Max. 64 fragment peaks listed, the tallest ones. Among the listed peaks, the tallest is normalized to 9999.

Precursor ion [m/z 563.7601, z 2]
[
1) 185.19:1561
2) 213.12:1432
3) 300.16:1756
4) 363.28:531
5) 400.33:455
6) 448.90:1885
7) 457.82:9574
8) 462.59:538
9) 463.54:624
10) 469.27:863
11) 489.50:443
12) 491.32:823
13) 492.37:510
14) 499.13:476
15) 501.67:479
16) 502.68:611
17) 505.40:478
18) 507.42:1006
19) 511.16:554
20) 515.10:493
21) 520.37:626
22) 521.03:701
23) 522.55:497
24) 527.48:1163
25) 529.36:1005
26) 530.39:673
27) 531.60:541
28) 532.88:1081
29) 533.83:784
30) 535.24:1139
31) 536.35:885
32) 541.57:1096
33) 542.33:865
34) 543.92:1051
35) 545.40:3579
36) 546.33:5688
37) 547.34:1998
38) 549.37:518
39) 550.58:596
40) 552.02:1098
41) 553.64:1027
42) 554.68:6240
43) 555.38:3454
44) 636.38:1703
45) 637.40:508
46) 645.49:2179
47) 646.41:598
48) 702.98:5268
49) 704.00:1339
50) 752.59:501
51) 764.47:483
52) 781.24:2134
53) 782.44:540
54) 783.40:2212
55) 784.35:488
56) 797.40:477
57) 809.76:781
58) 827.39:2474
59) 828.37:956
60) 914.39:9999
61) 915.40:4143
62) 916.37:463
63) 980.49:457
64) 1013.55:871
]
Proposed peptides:
#1 IVMM[Oxidation]TGDSEK: 0.98
Modified residues: oxidation on M4
Chemical formula: C45H79N11O18S2
Intensity explained: 45%
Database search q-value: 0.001
Protein match: Cd(2+)-exporting ATPase (copA_2, A0AB74R8D6)
Protein positions: 537-546
Organism: Clostridioides difficile
Order taken from the database: G6-D7, S8-E9
Matched peaks:
y8: 914.39
y8++: 457.82
precursor-H2O++: 554.68
y8 isotope: 915.40
y7: 783.40
y8-H2O++: 448.90
y6: 636.38
a2: 185.19
b2: 213.12
y5: 535.24
y9++: 507.42
y9: 1013.55
b4: 491.32
y3: 363.28
y6 isotope: 637.40
y7 isotope: 784.35
b7: 764.47
b9: 980.49

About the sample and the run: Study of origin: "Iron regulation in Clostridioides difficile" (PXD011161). This sample is of Clostridioides difficile 050-P50-2011 origin. enzyme=trypsin. For these measurements the instrument was LTQ Orbitrap Elite and fragmentation was done by CID. MS2 resolution: low (0.5 m/z tolerance).